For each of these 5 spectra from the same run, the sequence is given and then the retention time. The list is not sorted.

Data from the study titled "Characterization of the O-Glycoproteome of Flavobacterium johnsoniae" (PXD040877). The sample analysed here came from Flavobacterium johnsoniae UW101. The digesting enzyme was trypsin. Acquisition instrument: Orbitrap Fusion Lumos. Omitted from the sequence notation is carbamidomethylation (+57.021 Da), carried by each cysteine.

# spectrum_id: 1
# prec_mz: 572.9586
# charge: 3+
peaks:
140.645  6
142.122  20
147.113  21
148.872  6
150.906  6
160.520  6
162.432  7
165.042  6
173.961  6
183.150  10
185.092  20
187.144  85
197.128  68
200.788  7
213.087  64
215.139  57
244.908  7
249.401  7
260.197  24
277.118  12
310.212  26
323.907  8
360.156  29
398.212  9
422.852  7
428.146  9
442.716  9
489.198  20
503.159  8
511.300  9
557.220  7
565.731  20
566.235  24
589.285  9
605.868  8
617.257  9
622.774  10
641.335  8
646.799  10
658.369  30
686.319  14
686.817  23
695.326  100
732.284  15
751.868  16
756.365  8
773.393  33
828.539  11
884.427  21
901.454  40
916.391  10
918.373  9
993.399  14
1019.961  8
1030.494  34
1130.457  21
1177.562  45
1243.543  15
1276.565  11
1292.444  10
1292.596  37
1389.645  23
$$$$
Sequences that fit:
#1 ITLPDFEQDFNHIK - almost certain
Labelled peaks: 147.113 y1 | 185.092 PD-CO internal | 187.144 a2 | 197.128 b2-H2O | 213.087 PD internal | 215.139 b2 | 260.197 y2 | 277.118 FE internal | 310.212 b3-H2O | 360.156 PDF internal | 442.716 y7-NH3++ | 489.198 PDFE internal | 511.300 y4 | 589.285 y9++ | 617.257 PDFEQ internal | 641.335 y5-NH3 | 646.799 y10++ | 658.369 y5 | 686.319 y11-H2O++ | 686.817 y11-NH3++ | 695.326 y11++ | 732.284 PDFEQD internal | 751.868 y12++ | 756.365 y6-NH3 | 773.393 y6 | 884.427 y7-NH3 | 901.454 y7 | 1030.494 y8 | 1177.562 y9 | 1292.596 y10 | 1389.645 y11
Elution time: 39.4 minutes

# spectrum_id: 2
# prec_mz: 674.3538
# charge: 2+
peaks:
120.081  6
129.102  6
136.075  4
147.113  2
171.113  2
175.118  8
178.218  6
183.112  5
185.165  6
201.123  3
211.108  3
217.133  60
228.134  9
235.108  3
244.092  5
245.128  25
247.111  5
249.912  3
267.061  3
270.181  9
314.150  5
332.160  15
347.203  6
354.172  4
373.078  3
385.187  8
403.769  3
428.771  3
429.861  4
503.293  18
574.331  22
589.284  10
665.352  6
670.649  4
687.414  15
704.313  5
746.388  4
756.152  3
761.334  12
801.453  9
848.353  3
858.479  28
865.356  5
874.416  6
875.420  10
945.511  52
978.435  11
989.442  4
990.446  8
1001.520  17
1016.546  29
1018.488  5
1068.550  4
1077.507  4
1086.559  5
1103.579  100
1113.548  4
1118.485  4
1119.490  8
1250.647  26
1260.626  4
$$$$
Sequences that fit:
#1 PFSASGNLAGVTAR - almost certain
Labelled peaks: 120.081 Imm-F | 175.118 y1 | 183.112 VT-H2O internal | 201.123 VT internal | 217.133 a2 | 228.134 NL internal | 235.108 FS internal | 245.128 b2 | 314.150 b3-H2O | 332.160 b3 | 347.203 y3 | 385.187 b4-H2O | 503.293 y5 | 574.331 y6 | 665.352 precursor-H2O++ | 687.414 y7 | 801.453 y8 | 858.479 y9 | 945.511 y10 | 1016.546 y11 | 1086.559 y12-NH3 | 1103.579 y12 | 1250.647 y13
Elution time: 29.5 minutes

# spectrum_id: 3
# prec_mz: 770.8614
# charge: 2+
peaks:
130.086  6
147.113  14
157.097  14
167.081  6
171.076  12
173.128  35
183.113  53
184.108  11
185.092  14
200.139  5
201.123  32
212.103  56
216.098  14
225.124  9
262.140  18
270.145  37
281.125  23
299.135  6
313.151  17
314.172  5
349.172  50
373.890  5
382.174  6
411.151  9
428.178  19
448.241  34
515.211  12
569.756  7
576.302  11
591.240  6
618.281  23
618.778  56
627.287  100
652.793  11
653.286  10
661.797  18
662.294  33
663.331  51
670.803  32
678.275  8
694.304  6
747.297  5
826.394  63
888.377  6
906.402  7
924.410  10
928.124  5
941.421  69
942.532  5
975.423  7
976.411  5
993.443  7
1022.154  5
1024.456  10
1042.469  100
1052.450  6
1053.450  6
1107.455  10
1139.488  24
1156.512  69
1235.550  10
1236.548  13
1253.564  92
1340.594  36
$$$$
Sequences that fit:
#1 VTSPNTDYSQVSDK - almost certain
Labelled peaks: 130.086 y1-NH3 | 147.113 y1 | 157.097 SP-CO internal | 167.081 SP-H2O internal | 173.128 a2 | 183.113 b2-H2O | 184.108 PN-CO internal | 185.092 SP internal | 201.123 b2 | 212.103 PN internal | 216.098 NT internal | 262.140 y2 | 270.145 b3-H2O | 281.125 SPN-H2O internal | 299.135 SPN internal | 313.151 PNT internal | 349.172 y3 | 428.178 PNTD internal | 448.241 y4 | 569.756 y10-H2O++ | 576.302 y5 | 591.240 PNTDY internal | 618.281 y11-H2O++ | 618.778 y11-NH3++ | 627.287 y11++ | 661.797 y12-H2O++ | 662.294 y12-NH3++ | 663.331 y6 | 670.803 y12++ | 678.275 PNTDYS internal | 826.394 y7 | 941.421 y8 | 1024.456 y9-H2O | 1042.469 y9 | 1139.488 y10-NH3 | 1156.512 y10 | 1235.550 y11-H2O | 1236.548 y11-NH3 | 1253.564 y11 | 1340.594 y12
Elution time: 23.1 minutes

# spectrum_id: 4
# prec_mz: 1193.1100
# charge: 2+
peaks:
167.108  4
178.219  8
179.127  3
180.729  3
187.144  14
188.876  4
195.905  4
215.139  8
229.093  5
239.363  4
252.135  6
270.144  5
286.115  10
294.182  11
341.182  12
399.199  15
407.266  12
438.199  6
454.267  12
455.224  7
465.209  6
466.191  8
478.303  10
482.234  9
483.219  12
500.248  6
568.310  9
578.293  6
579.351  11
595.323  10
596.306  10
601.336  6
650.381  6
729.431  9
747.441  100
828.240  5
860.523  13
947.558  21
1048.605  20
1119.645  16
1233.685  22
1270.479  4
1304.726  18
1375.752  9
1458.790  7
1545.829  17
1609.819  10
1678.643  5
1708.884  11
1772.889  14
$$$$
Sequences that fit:
#1 TIGNNIYSM(+15.99)AANATSLPATALFK - almost certain
Labelled peaks: 187.144 a2 | 215.139 b2 | 229.093 NN internal | 252.135 PAT-H2O internal | 270.144 PAT internal | 286.115 GNN internal | 294.182 y2 | 341.182 PATA internal | 399.199 IGNN internal | 407.266 y3 | 454.267 PATAL internal | 478.303 y4 | 482.234 b5-H2O | 483.219 b5-NH3 | 500.248 b5 | 579.351 y5 | 595.323 b6-H2O | 596.306 b6-NH3 | 601.336 PATALF internal | 729.431 y7-H2O | 747.441 y7 | 860.523 y8 | 947.558 y9 | 1048.605 y10 | 1119.645 y11 | 1233.685 y12 | 1304.726 y13 | 1375.752 y14 | 1458.790 y15-CH4SO | 1545.829 y16-CH4SO | 1609.819 y16 | 1708.884 y17-CH4SO | 1772.889 y17
Elution time: 43.1 minutes

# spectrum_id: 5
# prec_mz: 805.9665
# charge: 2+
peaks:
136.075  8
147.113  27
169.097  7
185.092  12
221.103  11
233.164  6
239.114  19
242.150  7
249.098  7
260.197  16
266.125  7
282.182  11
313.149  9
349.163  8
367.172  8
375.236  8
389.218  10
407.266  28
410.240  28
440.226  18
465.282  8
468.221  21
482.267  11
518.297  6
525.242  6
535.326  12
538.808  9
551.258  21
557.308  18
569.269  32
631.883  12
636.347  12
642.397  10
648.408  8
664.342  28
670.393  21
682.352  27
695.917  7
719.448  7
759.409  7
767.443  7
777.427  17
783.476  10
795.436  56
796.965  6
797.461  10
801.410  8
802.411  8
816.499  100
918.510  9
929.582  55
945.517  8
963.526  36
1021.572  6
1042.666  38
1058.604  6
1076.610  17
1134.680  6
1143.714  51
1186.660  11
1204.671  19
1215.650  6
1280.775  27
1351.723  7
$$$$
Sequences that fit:
#1 TTQHTILPALQFIK - almost certain
Labelled peaks: 147.113 y1 | 169.097 PA internal | 185.092 b2-H2O | 221.103 HT-H2O internal | 239.114 HT internal | 242.150 LQ internal | 260.197 y2 | 266.125 QH internal | 282.182 LPA internal | 313.149 b3-H2O | 349.163 TQH-H2O internal | 367.172 TQH internal | 389.218 b7-H2O++ | 407.266 y3 | 410.240 PALQ internal | 440.226 a4 | 465.282 HTIL internal | 468.221 b4 | 482.267 b9++ | 518.297 y4-NH3 | 535.326 y4 | 538.808 b10++ | 551.258 b5-H2O | 557.308 PALQF internal | 569.269 b5 | 631.883 y11-H2O++ | 648.408 y5 | 664.342 b6-H2O | 670.393 PALQFI internal | 682.352 b6 | 695.917 y12-H2O++ | 719.448 y6 | 767.443 a7 | 777.427 b7-H2O | 795.436 b7 | 796.965 precursor-H2O++ | 797.461 precursor-NH3++ | 816.499 y7 | 929.582 y8 | 945.517 b9-H2O | 963.526 b9 | 1042.666 y9 | 1058.604 b10-H2O | 1076.610 b10 | 1143.714 y10 | 1186.660 b11-H2O | 1204.671 b11 | 1280.775 y11
Elution time: 38.1 minutes